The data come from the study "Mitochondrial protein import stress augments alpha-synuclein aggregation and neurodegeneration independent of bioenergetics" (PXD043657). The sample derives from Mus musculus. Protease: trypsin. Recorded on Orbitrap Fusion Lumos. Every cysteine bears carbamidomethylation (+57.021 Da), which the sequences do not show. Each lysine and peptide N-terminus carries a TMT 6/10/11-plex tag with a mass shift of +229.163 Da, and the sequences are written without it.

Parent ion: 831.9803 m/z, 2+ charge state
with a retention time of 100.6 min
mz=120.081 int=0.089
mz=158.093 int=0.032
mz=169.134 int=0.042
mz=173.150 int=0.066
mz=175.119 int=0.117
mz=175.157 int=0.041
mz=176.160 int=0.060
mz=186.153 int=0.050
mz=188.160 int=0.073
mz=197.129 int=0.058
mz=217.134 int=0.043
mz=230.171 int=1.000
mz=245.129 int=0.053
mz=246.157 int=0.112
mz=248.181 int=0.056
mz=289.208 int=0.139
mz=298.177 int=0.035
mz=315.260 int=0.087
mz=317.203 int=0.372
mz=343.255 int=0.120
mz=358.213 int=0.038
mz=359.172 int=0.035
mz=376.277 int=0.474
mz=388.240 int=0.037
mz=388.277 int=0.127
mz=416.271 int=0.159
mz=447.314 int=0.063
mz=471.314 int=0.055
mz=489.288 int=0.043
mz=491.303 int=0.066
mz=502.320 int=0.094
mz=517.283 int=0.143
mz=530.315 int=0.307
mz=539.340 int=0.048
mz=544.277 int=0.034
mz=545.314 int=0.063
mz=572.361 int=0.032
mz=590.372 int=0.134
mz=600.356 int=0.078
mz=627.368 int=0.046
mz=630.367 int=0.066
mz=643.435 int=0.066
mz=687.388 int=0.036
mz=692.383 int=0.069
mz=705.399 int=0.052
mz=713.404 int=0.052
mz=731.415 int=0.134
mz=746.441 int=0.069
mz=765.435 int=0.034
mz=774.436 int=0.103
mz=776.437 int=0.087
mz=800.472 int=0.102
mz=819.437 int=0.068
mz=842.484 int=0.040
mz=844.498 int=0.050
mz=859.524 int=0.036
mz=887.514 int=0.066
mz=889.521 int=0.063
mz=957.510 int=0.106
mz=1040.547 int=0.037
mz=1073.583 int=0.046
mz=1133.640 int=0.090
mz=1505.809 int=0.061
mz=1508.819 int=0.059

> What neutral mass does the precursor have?
Take the m/z, subtract 1.00728, multiply what remains by 2, and you get 1661.946 Da.

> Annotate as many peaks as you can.
y1 +K: 376.28
y2 +D: 491.30
y3 +V: 590.37
y4 +D: 705.40
y5 +A: 776.44
y6 +L: 889.52
y8 +PF: 1133.64
b1 +S: 317.20
b2 +V: 416.27
b3 +N: 530.32
b4 +P: 627.37
b5 +F: 774.44
b6 +L: 887.51
b8 +AD: 1073.58
y3-H2O: 572.36
y4-H2O: 687.39
a1: 289.21
a2: 388.28
a3: 502.32
a5: 746.44
a6: 859.52
internal PF-CO: 217.13
internal PF: 245.13
internal PFL: 358.21
internal NPF: 359.17
internal PFLAD: 544.28
immonium F: 120.08
whole tag: 230.17

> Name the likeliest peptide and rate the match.
SVNPFLADVDK (0.99)

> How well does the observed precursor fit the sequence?
Taking 831.9770 as the calculated m/z, the error equals +4.0 ppm.

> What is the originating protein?
Cytoskeleton-associated protein 5 (Ckap5, A2AGT5), residues 474 to 484.

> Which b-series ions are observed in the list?
b1, b2, b3, b4, b5, b6 and b8.